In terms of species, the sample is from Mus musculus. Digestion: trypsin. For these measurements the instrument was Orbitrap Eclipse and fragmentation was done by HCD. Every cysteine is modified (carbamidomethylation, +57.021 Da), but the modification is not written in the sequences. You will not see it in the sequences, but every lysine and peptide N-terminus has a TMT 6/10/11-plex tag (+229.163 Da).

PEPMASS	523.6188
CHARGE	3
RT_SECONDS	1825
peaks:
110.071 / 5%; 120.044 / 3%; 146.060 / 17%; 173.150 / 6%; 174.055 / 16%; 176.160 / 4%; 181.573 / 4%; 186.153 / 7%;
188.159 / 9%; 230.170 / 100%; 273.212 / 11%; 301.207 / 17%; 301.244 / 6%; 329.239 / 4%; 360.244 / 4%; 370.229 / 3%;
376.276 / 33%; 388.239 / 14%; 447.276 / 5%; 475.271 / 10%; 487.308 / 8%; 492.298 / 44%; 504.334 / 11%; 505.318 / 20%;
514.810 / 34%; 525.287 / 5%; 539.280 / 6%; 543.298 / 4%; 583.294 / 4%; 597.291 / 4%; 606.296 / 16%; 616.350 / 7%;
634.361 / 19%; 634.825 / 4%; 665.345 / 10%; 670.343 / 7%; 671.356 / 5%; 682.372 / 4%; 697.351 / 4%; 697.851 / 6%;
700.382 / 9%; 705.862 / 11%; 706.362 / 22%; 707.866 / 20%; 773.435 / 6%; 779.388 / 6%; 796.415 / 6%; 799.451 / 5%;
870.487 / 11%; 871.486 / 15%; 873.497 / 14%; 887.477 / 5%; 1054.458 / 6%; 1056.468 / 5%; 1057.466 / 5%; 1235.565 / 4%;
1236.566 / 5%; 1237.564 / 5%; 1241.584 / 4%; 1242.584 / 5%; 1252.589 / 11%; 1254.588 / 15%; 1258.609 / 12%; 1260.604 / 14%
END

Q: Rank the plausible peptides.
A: ASSW[Trp->Kynurenin]NREEK - highly likely

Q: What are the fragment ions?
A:
mz,ion
230.170,tag ion
273.212,a1
301.207,b1
360.244,a2
370.229,b2-H2O
376.276,y1
388.239,b2
447.276,a3
475.271,b3
487.308,y2-H2O
505.318,y2
539.280,y6-NH3++
597.291,b8++
616.350,y3-H2O
634.361,y3
634.825,y8++
665.345,b4
773.435,y4-NH3
779.388,b5
887.477,y5-NH3

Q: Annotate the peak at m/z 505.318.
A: The m/z 505.318 peak is y2, meaning the last 2 residues (EK), charge 1+.